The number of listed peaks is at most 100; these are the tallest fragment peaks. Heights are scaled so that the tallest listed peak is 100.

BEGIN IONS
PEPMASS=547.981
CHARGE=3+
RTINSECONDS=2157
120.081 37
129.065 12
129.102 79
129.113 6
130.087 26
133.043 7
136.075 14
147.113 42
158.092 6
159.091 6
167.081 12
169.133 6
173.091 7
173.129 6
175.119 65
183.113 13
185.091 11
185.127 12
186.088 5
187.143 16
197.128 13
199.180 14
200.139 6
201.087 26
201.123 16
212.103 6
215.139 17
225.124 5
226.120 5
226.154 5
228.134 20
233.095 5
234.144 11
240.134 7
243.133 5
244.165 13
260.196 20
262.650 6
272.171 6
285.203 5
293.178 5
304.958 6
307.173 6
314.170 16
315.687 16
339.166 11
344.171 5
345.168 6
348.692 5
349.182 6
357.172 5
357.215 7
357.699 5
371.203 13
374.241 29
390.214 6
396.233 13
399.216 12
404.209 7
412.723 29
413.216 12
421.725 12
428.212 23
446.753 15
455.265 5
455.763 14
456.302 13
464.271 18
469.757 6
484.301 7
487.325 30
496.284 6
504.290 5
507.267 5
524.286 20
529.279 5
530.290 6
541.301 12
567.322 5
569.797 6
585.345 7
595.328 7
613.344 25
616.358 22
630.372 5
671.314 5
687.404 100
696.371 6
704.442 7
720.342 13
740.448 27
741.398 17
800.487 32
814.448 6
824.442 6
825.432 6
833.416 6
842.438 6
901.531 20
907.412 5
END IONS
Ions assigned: 129.102 (y1-H2O), 129.113 (a1), 130.087 (y1-NH3), 147.113 (y1), 234.144 (b4-NH3++), 244.165 (y4++), 260.196 (y2), 285.203 (b2), 307.173 (b5++), 314.170 (internal-LAE), 357.215 (y3-NH3), 371.203 (b6++), 374.241 (y3), 396.233 (b3-NH3), 412.723 (b7-H2O++), 413.216 (b7-NH3++), 421.725 (b7++), 428.212 (internal-AELN), 456.302 (a4), 469.757 (b8-NH3++), 484.301 (b4), 487.325 (y4), 569.797 (b10-NH3++), 585.345 (a5), 595.328 (b5-H2O), 613.344 (b5), 616.358 (y5), 687.404 (y6), 741.398 (b6), 800.487 (y7), 814.448 (a7), 824.442 (b7-H2O), 825.432 (b7-NH3), 842.438 (b7), 901.531 (y8)
Matches:
#1 RKQAEQTLAELNIK (confidence 0.99)
Formula: C70H124N22O23; Calculated monoisotopic mass: 1640.9210 Da; Intensity explained: 50%; Bonds covered: 11 of 13; Residues the ladder does not order: R1-K2, Q3-A4

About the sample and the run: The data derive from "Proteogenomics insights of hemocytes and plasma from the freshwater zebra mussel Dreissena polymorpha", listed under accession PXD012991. The specimen is from Dreissena polymorpha. Enzyme used for proteolysis: trypsin. Instrument of acquisition: Q Exactive.